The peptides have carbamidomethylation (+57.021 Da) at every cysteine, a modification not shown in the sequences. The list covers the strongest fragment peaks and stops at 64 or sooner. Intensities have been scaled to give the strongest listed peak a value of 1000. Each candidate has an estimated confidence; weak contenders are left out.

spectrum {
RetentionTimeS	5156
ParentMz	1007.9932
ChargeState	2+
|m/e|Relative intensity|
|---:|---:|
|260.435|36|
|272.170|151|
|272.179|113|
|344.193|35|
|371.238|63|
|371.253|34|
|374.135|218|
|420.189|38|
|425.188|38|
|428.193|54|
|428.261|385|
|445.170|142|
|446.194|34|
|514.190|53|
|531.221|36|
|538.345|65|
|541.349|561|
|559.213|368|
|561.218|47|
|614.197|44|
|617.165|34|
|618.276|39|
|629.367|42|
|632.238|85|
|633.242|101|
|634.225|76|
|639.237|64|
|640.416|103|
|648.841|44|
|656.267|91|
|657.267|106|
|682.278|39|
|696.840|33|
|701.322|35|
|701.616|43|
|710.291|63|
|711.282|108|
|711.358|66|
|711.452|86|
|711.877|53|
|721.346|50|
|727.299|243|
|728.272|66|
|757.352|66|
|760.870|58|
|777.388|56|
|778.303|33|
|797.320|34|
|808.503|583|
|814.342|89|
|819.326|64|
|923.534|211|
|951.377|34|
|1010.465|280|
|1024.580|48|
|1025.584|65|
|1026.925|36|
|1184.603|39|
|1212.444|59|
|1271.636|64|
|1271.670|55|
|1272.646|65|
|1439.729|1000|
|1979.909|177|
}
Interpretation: QFDANPASCTDPAVLGVPR
ID confidence: 0.99
Elemental formula: C86H135N25O29S; Theoretical neutral mass: 2013.9578 Da; Share of listed intensity explained: 65%; Backbone bonds with an ion: 13 of 18; Source protein: Dihydroorotate dehydrogenase (quinone), mitochondrial (ura3, P32747); Protein positions: 205-223; Species: Schizosaccharomyces pombe; Neutral mass: 2013.972 Da; Residues the ladder does not order: Q1-A4, P6-A7, P18-R19
Marked peaks: 1439.729: y14; 808.503: y8; 541.349: y5; 428.261: y4; 559.213: b5-NH3; 727.299: b7-NH3; 374.135: b3-NH3; 923.534: y9; 272.170: y2; 445.170: b4-NH3; 640.416: y6; 656.267: b6-NH3; 814.342: b8-NH3; 711.452: y7; 632.238: int. PASCTD; 711.358: y14-H2O^2; 1272.646: y12 iso1; 1271.636: y12; 371.238: y3; 777.388: y15^2; 1024.580: y10; 1184.603: y11

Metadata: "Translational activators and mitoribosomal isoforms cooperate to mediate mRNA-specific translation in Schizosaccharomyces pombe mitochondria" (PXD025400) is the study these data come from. Derived from Schizosaccharomyces pombe 927. Sample details: material: mitochondria; extract: anti-cMyc immunoprecipitate. Digested with trypsin. The mass spectrometer used for acquisition was timsTOF Pro.